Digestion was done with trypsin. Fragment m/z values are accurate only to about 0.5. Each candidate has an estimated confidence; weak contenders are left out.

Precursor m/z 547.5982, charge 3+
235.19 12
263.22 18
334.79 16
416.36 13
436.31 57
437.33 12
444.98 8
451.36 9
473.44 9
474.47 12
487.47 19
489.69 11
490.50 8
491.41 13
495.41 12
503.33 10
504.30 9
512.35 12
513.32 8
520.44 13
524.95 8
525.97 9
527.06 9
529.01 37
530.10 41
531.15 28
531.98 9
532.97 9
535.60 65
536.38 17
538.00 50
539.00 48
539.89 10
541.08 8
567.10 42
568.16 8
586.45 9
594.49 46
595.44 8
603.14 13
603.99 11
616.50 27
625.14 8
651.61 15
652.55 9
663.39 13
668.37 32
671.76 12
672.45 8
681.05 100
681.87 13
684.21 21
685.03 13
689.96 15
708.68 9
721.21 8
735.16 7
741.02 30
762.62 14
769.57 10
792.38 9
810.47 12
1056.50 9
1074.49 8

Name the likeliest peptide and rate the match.
#1 VYEVATFYTMFNR - confident, 99%

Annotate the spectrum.
y11-H2O++ 681.05
y3 436.31
b9++ 538.00
b10-H2O++ 594.49
b9-H2O++ 529.01
y5 668.37
b8++ 487.47
b2 263.22
y5++ 334.79
y11++ 689.96
b6 663.39
y6++ 416.36
b4 491.41
y3 isotope 437.33
a2 235.19
b7 810.47
y7++ 489.69
b9 1074.49

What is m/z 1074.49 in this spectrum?
m/z 1074.49 is labelled b9, which refers to the first 9 residues (VYEVATFYT), charge 1+.